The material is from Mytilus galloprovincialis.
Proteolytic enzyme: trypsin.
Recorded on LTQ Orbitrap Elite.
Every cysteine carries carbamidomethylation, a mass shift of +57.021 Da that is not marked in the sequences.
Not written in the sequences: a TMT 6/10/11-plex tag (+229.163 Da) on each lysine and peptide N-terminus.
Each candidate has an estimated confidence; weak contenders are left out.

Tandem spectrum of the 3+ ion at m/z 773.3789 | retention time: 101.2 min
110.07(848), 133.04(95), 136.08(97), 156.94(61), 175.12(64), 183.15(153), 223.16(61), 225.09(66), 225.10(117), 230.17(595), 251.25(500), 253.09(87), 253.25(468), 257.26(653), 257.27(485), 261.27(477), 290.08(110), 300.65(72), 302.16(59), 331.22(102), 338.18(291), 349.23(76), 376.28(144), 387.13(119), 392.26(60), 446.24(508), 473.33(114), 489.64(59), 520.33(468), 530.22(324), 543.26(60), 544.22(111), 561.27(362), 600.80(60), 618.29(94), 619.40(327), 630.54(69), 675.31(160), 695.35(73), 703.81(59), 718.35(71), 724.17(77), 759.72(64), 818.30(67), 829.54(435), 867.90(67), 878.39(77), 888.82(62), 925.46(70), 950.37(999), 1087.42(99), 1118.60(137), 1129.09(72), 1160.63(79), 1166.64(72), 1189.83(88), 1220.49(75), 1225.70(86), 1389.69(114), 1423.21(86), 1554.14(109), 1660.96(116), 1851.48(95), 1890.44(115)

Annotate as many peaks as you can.
376.28 y1; 520.33 y3; 619.40 y4; 829.54 y6; 1118.60 y8; 331.22 b1; 446.24 b2; 561.27 b3; 618.29 b4; 675.31 b5; 950.37 b7; 1087.42 b8; 544.22 b8++; 223.16 y2-H2O++; 543.26 b3-H2O; 225.10 int(DH-CO); 253.09 int(DH); 290.08 int(CE); 387.13 int(CEP); 110.07 H immonium; 133.04 C(cam) immonium; 230.17 tag ion

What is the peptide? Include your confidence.
TN(deam)N(deam)GGCDHICEPLVGSK (prob. 99%)

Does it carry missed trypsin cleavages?
Zero.

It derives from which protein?
Very low-density lipoprotein receptor (MGAL_10B034694, A0A8B6H6X5), residues 357 to 373; the same sequence is also encoded elsewhere (other genes: 1).